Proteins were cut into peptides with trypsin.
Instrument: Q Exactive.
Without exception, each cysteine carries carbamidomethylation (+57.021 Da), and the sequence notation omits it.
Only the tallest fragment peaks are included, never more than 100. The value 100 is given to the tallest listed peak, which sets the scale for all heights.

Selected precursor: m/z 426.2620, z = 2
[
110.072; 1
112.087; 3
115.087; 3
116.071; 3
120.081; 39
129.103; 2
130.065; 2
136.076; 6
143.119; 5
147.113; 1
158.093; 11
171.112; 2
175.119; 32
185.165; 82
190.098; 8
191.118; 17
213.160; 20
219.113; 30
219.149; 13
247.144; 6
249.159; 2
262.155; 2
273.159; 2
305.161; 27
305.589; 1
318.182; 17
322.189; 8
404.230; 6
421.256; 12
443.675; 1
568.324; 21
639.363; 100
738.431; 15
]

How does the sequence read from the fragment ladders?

Precursor (2+) at m/z 426.2620: neutral mass 850.509 Da.

y-ion series, C-terminus onward, starting at 19.018 (water plus a proton):
y1 175.119: +156.101 = R
y2 322.189: +147.070 = F
y3 421.256: +99.067 = V
y4 568.324: +147.068 = F
y5 639.363: +71.039 = A
y6 738.431: +99.068 = V
Mass difference, last y ion to MH+: 113.09 = L/I

Sequence matched: LVAFVFR (theoretical mass 850.507 Da). Telling L from I takes more than these masses.

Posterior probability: 0.99
Identified fragments: 112.087 -> imm R-NH3 | 120.081 -> imm F | 143.119 -> int(VA-CO) | 158.093 -> y1-NH3 | 171.112 -> int(VA) | 175.119 -> y1 | 185.165 -> a2 | 191.118 -> int(AF-CO) | 213.160 -> b2 | 219.113 -> int(AF) | 219.149 -> int(FV-CO) | 247.144 -> int(FV) | 305.161 -> y2-NH3 | 318.182 -> int(VAF) | 322.189 -> y2 | 404.230 -> y3-NH3 | 421.256 -> y3 | 568.324 -> y4 | 639.363 -> y5 | 738.431 -> y6